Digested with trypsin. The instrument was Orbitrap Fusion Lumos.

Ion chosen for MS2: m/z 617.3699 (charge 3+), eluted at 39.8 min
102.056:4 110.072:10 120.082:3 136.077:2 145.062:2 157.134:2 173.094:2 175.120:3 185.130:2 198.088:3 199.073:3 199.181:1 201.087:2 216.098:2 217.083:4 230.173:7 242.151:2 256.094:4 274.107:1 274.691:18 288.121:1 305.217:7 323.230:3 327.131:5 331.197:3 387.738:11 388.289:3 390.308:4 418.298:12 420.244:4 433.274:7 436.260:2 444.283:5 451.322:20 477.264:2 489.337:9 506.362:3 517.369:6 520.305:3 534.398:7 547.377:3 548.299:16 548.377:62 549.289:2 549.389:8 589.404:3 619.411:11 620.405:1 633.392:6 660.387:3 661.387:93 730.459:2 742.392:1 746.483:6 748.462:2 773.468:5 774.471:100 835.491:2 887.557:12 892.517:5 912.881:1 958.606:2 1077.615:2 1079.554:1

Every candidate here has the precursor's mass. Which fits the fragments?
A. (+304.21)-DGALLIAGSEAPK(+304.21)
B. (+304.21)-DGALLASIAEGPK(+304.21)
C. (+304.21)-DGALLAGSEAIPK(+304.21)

Answer: A

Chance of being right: 99%
Peaks accounted for: {"451.32": "y1", "548.38": "y2", "274.69": "y2^2", "619.41": "y3", "748.46": "y4", "835.49": "y5", "892.52": "y6", "420.24": "b1", "477.26": "b2", "548.30": "b3", "661.39": "b4", "774.47": "b5", "887.56": "b6", "958.61": "b7", "520.31": "a3", "633.39": "a4", "145.06": "int. GS", "157.13": "int. AL-CO", "173.09": "int. EA-CO", "185.13": "int. AL", "198.09": "int. AGS-H2O", "199.07": "int. SE-H2O", "201.09": "int. EA", "216.10": "int. AGS", "217.08": "int. SE", "242.15": "int. GAL", "256.09": "int. GSE-H2O", "274.11": "int. GSE", "288.12": "int. SEA", "102.06": "E immonium", "305.22": "cleaved tag"}